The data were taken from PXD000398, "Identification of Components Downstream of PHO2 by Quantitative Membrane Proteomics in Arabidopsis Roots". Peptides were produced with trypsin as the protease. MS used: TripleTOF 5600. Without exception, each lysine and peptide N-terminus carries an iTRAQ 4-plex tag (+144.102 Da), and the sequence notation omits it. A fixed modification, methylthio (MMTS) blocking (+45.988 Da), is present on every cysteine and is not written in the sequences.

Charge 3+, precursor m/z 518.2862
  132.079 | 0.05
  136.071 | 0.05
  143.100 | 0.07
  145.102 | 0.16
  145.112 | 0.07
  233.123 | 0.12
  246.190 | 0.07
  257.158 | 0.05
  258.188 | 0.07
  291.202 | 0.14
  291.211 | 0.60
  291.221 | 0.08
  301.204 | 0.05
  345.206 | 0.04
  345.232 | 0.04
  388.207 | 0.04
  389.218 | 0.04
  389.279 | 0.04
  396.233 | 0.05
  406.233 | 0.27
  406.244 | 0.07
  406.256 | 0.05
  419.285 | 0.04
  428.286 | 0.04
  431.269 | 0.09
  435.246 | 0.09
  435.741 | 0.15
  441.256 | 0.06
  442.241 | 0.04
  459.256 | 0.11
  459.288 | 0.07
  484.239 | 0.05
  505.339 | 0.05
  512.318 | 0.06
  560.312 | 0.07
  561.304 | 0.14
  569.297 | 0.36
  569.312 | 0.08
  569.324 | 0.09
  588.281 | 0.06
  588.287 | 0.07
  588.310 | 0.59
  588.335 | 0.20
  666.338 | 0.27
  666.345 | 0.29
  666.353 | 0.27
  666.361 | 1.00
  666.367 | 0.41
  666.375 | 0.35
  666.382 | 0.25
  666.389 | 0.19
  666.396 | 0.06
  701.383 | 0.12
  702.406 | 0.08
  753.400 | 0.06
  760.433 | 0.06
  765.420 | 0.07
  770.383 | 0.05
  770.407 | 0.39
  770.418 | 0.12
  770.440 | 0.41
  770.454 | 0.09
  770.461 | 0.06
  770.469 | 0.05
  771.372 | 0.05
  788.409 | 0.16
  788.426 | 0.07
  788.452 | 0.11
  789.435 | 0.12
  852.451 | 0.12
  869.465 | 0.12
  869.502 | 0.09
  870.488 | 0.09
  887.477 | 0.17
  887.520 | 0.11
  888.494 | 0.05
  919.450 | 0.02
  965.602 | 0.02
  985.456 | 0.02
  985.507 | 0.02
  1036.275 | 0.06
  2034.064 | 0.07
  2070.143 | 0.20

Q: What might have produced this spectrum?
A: LSNELSVPYDK (confidence 99%)

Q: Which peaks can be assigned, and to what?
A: 258.188: b1, 291.211: y1, 389.218: y2-NH3, 406.244: y2, 431.269: a3, 441.256: b3-H2O, 442.241: b3-NH3, 560.312: a4, 569.312: y3, 588.310: b4, 666.361: y4, 701.383: b5, 760.433: a6, 765.420: y5, 770.418: b6-H2O, 788.426: b6, 852.451: y6, 869.502: b7-H2O

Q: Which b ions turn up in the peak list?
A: b1, b4, b5 and b6.

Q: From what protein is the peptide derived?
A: ABC transporter G family member 35 (ABCG35, Q7PC86), residues 491 to 501; the same sequence is also encoded elsewhere (other genes: 3).

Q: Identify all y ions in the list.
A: y1, y2, y3, y4, y5 and y6.